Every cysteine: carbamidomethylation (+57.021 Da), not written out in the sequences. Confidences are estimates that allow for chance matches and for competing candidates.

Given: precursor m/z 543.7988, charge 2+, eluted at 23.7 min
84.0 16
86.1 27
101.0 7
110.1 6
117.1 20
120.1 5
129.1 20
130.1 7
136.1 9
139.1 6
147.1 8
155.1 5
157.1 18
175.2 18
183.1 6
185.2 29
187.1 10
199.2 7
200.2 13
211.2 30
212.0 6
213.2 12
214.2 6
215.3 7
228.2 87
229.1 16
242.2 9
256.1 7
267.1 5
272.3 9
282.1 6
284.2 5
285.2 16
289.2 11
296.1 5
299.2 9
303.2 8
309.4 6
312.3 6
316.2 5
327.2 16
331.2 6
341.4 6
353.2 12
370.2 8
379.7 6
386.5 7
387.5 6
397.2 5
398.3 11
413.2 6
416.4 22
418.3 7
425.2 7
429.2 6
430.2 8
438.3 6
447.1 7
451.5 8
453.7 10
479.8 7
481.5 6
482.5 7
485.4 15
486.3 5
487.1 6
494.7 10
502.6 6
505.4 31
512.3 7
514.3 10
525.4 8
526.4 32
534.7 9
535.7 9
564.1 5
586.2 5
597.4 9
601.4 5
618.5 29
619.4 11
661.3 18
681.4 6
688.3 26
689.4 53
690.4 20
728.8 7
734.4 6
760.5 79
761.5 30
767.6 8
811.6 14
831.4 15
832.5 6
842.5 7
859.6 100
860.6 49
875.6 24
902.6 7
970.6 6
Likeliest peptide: VQVAAISENR (confidence 0.99)
Chemical formula: C45H79N15O16
Precursor error: +0.1 ppm
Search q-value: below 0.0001
Source protein: CRAL-TRIO domain-containing protein (TGME49_215160, A0A125YPS2)
Measured neutral mass: 1085.583 Da
Fragment assignments: 86.1 imm(L/I); 157.1 y1-H2O; 175.2 y1; 200.2 a2; 211.2 b2-NH3; 228.2 b2; 272.3 y2-NH3; 289.2 y2; 299.2 a3; 327.2 b3; 398.3 b4; 418.3 y3; 505.4 y4; 534.7 precursor-H2O++; 601.4 y5-NH3; 618.5 y5; 619.4 y5 13C; 689.4 y6; 690.4 y6 13C; 760.5 y7; 761.5 y7 13C; 842.5 y8-NH3; 859.6 y8; 860.6 y8 13C; 970.6 y9-NH3

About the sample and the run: The sample was prepared from Toxoplasma gondii. Proteins were cut into peptides with trypsin. Instrument for these spectra: Orbitrap Eclipse. Fragments were measured at unit resolution, so match them within 0.5 m/z.